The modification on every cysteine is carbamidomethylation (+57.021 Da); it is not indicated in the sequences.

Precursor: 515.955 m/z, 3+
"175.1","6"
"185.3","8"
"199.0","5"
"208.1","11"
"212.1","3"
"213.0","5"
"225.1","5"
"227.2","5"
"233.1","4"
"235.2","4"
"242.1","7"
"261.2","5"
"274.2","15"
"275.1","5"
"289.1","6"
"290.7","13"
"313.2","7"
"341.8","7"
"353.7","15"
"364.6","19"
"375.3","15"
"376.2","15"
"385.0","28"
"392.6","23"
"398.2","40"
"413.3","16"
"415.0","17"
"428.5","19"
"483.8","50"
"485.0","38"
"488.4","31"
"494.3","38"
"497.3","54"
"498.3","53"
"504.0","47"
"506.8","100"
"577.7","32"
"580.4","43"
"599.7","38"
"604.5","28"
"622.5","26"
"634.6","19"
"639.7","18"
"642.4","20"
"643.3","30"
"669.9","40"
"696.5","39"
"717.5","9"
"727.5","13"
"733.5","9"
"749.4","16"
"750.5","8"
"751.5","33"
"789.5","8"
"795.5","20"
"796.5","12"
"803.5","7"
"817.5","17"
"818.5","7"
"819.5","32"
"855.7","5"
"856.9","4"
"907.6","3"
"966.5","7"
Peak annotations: y2 = 208.1; y4-NH3 = 375.3; b7(2+) = 398.2; b10(2+) = 577.7; b11-H2O(2+) or y6-H2O = 604.5; y6 = 622.5; b12(2+) = 669.9; b6 = 696.5; y7-H2O = 733.5; y7 = 751.5; b7 = 795.5; b7+i = 796.5; y9 = 907.6
Suggested sequence: R[Label:13C(6)]TDIFGVEETAIGK[Label:2H(4)] - low

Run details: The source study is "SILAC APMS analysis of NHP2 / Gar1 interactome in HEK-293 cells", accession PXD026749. The biological material was derived from Homo sapiens. The sample: strain: HEK293 Flp-In T-REx; material: GFP-Trap immunoprecipitate from whole-cell extract; treatment: doxycycline induction of GFP-tagged bait; time: 3 h induction; extract: SDS-PAGE gel slices, in-gel trypsin digest; mixed silac conditions: parental control cells (light), GFP-NHP2 (medium), GFP-GAR1 (heavy). Protease for the digest: trypsin. The instrument used was LTQ Orbitrap Elite. Fragment m/z values are accurate only to about 0.5.